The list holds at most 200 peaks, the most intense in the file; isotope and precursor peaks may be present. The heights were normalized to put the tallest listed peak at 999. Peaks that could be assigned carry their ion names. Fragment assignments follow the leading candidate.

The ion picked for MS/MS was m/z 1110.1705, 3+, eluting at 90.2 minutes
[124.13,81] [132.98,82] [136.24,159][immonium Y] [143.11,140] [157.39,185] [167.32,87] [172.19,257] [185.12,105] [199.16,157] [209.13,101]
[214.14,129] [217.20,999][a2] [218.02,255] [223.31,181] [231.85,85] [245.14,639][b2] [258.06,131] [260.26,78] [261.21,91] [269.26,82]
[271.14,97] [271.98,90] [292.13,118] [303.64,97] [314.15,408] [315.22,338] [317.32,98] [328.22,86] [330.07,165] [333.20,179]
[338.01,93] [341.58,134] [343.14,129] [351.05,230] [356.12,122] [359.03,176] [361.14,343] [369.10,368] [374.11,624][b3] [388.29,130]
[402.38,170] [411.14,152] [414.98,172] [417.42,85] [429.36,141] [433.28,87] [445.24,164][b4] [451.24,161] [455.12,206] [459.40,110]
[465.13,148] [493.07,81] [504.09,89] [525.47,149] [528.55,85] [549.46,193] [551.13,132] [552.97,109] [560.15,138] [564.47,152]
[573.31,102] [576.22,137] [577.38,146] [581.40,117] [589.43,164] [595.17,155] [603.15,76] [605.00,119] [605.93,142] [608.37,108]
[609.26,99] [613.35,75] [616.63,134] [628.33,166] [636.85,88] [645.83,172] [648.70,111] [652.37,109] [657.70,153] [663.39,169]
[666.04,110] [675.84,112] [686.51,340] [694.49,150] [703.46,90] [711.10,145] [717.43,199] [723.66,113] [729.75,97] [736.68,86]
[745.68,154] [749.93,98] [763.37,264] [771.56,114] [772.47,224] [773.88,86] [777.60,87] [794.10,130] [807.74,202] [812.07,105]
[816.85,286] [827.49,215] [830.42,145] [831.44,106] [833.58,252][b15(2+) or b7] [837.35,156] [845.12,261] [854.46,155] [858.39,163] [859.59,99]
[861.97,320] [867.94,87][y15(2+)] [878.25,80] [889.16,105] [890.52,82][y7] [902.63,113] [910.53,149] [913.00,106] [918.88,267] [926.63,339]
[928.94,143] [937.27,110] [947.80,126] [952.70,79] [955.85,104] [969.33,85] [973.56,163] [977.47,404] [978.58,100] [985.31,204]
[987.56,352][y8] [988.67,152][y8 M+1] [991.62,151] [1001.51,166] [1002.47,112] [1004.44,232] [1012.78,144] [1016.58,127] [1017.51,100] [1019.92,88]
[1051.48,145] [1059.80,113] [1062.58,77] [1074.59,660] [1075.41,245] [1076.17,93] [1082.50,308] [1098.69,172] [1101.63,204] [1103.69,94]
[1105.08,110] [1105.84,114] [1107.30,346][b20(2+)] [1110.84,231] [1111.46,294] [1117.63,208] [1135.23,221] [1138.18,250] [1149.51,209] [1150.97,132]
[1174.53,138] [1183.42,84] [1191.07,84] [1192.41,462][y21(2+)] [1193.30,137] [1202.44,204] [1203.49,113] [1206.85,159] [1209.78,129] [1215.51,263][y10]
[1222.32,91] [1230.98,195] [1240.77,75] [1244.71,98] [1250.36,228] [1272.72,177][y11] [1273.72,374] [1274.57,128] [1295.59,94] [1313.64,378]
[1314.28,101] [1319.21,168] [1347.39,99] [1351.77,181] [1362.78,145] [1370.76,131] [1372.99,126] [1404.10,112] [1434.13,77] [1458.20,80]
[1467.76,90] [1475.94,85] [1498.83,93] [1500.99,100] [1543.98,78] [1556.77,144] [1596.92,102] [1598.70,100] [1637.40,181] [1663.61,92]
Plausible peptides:
1. MIEAC(+57.02)VELDDDAMTAYLDGVEPDEETLRK: 90%
Monoisotopic mass: 3327.4833 Da | Precursor mass error: +1.9 ppm | Intensity explained: 14% | Protein's organism: Methylorubrum extorquens | Neutral mass: 3327.490 Da

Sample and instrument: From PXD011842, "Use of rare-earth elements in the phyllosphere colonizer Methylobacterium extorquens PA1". Taxonomy: Methylorubrum extorquens PA1. The study examines how rare-earth elements such as La3+ regulate methanol dehydrogenases and other proteins in the phyllosphere bacterium Methylobacterium extorquens PA1. Proteomes of bacteria recovered from Arabidopsis thaliana leaves (in planta) were compared with those of bacteria grown on plates, and La3+-regulated proteins were identified in defined media. Conditions of this sample: strain: PA1; material: bacterial cells. Proteins were digested with trypsin. Run on Orbitrap Fusion, fragmented with HCD. Low-resolution MS/MS; allow 0.5 m/z on fragment masses.